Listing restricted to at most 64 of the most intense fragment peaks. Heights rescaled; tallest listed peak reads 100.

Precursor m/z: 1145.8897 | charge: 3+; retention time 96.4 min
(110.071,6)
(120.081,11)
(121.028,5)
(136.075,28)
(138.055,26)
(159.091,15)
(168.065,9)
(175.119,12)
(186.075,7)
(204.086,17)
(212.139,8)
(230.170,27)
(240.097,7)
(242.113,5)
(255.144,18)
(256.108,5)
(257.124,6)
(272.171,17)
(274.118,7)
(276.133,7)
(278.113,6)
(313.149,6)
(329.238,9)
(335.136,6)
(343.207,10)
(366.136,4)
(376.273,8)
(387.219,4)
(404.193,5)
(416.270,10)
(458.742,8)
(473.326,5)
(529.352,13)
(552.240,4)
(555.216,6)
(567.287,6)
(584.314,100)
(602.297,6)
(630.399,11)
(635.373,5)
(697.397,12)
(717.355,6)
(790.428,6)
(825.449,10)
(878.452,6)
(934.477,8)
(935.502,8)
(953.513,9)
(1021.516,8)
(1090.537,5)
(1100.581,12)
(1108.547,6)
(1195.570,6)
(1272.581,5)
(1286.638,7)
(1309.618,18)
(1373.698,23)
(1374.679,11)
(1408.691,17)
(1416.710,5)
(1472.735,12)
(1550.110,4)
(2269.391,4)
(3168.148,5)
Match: (+229.16)-VSITC(+57.02)SGSSSNVGYGNYVSWFQQIPGSAPR isolated at M+1
Match probability: 90%
Modifications: a TMT 6/10/11-plex tag on the N-terminus and carbamidomethylation on C5
Calculated mass: 3433.6564 Da
Intensity explained: 71%
Bonds covered: 20 of 29
Fragment matches: 120.08 imm(F), 136.08 imm(Y), 159.09 imm(W), 175.12 y1, 230.17 cleaved tag, 242.11 int PGS, 255.14 y2-17, 256.11 int SW-18, 257.12 int QQ, 272.17 y2, 274.12 int SW, 276.13 int FQ, 278.11 int NY, 313.15 int PGSA, 329.24 b1, 335.14 int YGN, 343.21 y3, 404.19 int FQQ, 416.27 b2, 529.35 b3, 567.29 y6-17, 584.31 y6, 630.40 b4, 697.40 y7, 790.43 b5, 825.45 y8, 934.48 b7, 935.50 y9-18, 953.51 y9, 1021.52 b8, 1090.54 b9-18, 1100.58 y10, 1108.55 b9, 1195.57 b10, 1309.62 b11, 1373.70 y12, 1408.69 b12

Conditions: Sample from Bos taurus. Sample conditions: strain: Holstein; material: blood plasma. Cleavage enzyme: trypsin. MS used: Q Exactive Plus.